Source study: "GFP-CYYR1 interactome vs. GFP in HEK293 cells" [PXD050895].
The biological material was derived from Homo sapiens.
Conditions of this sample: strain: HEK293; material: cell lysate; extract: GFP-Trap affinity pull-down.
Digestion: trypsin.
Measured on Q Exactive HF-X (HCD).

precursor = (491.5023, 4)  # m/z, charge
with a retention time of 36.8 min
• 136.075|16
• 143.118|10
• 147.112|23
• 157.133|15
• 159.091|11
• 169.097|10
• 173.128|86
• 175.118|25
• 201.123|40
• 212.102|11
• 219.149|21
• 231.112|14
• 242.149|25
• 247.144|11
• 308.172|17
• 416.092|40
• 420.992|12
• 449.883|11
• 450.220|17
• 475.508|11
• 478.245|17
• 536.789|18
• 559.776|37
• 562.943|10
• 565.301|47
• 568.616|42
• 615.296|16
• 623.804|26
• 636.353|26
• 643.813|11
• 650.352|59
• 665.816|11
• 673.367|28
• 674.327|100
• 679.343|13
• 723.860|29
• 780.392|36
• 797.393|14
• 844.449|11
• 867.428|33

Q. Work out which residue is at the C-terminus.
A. It is arginine (R).

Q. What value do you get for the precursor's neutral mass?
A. The neutral mass is 1961.980 Da, from (m/z − 1.00728) × 4.

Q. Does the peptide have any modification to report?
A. No.

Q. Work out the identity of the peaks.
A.
- 175.118: y1+ +R
- 478.245: y8++
- 559.776: y9++ +Y
- 623.804: y10++ +Q
- 674.327: y11++ +T
- 449.883: y11+++
- 723.860: y12++ +V
- 797.393: y13++ +F
- 242.149: b3+ +GAI
- 615.296: y10-NH3++
- 665.816: y11-NH3++
- 136.075: Imm-Y
- 450.220: y11+++ M+1

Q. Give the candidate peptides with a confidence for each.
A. GAIQFVTQYQHSSGQRR [99%]

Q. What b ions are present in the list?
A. b3.